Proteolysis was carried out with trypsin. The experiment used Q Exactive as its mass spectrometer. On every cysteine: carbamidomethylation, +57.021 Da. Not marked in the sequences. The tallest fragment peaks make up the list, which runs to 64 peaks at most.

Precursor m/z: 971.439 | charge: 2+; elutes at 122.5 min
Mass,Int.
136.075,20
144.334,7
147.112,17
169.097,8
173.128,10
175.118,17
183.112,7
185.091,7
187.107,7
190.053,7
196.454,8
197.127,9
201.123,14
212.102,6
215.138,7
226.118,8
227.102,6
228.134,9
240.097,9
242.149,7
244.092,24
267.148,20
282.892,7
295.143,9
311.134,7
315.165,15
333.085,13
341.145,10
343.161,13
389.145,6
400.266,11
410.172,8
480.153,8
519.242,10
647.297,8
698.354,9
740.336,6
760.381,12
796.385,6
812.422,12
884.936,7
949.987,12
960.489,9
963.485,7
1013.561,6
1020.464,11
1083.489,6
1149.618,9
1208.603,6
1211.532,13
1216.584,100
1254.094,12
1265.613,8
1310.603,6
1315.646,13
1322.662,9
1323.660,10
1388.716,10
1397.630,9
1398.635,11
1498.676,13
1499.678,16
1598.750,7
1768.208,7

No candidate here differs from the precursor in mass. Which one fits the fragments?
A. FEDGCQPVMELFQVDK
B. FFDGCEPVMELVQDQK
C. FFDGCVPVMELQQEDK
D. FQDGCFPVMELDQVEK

C. Matched b and y ions stand at 1 for A, 4 for B, 9 for C and 1 for D.

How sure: secure
Identified fragments: 147.112 y1; 267.148 a2; 295.143 b2; 333.085 int DGC; 410.172 b3; 480.153 int FDGC; 519.242 y4; 647.297 y5; 698.354 int PVMELQ; 760.381 y6; 1020.464 y8; 1216.584 y10; 1315.646 y11